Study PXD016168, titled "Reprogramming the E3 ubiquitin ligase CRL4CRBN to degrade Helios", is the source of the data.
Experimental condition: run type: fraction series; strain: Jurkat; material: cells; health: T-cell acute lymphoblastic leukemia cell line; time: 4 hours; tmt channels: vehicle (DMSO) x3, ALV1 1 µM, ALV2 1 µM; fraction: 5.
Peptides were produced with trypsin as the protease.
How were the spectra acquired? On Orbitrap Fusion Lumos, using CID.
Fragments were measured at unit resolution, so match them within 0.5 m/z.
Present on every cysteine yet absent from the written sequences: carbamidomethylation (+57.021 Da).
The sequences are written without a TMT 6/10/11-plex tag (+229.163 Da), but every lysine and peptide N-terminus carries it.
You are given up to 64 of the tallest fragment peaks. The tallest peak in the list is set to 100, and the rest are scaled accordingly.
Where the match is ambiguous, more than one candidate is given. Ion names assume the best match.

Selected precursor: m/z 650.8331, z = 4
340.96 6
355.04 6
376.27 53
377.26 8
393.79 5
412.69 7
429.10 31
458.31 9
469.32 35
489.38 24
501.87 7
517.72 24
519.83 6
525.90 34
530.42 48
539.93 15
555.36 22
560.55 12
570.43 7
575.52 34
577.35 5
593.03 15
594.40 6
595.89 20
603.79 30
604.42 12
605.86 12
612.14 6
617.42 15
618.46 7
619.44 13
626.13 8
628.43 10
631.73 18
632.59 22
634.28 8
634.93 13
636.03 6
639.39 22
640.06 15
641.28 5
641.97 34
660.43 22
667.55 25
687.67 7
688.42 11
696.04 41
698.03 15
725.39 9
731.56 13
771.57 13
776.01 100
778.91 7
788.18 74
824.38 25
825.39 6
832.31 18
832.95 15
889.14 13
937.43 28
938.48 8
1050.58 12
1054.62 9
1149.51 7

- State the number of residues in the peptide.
  Number of residues: 18.

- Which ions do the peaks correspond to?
  776.01  y11²⁺
376.27  y1
530.42  y7²⁺
696.04  y10²⁺
469.32  b6²⁺
525.90  b7²⁺
603.79  y8²⁺
937.43  b6
824.38  b5
517.72  y11³⁺
555.36  y12³⁺
632.59  b9-H2O²⁺
660.43  y9²⁺
832.31  y12²⁺
698.03  b10²⁺
771.57  b11²⁺
889.14  y13²⁺
1050.58  b7
725.39  b4
458.31  y5²⁺ or y10-H2O³⁺
626.13  y14³⁺ or y3
377.26  y1 isotope
501.87  y6²⁺
825.39  b5 isotope
594.40  b3
393.79  y4²⁺
577.35  b3-NH3

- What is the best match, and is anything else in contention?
  YNSMVLICALM[Oxidation]GSECLHK - very strong, 98%

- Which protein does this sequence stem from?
  Rap1 GTPase-GDP dissociation stimulator 1 (RAP1GDS1, P52306), residues 553 to 570.

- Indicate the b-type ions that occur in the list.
  b3, b4, b5, b6, b7, b10 and b11.

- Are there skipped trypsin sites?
  No missed sites.